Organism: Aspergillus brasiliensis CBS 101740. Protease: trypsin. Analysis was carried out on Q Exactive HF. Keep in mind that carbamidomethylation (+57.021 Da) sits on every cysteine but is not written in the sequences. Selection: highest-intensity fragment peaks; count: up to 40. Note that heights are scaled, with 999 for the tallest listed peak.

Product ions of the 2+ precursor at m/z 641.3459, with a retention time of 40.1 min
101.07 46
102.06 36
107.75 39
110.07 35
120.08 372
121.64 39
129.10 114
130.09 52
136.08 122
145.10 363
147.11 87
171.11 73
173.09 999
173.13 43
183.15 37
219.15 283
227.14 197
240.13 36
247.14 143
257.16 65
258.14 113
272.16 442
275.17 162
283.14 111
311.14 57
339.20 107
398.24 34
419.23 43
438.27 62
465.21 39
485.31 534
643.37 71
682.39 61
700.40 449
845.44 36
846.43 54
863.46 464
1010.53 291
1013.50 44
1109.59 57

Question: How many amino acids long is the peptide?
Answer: Its length is 12 residues.

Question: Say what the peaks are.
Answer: immonium Q = 101.07, immonium F = 120.08, y1-18 = 129.10, y1-17 = 130.09, immonium Y = 136.08, a2 = 145.10, y1 = 147.11, int. AV = 171.11, b2 = 173.09, int. VF-28 = 219.15, int. VF = 247.14, y2-18 = 257.16, y2-17 = 258.14, b3 = 272.16, y2 = 275.17, int. FY-28 = 283.14, int. FY = 311.14, int. PIQ = 339.20, b4 = 419.23, y4 = 485.31, y6 = 643.37, y7-18 = 682.39, y7 = 700.40, y8-17 = 846.43, y8 = 863.46, y9 = 1010.53, y10 = 1109.59

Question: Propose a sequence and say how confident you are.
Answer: TAVFYGGTPIQK, secure

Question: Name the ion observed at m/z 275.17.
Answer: The peak at m/z 275.17 is the ion y2, which here means the last 2 residues (QK), charge 1+.

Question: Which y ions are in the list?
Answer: y1, y2, y4, y6, y7, y8, y9 and y10.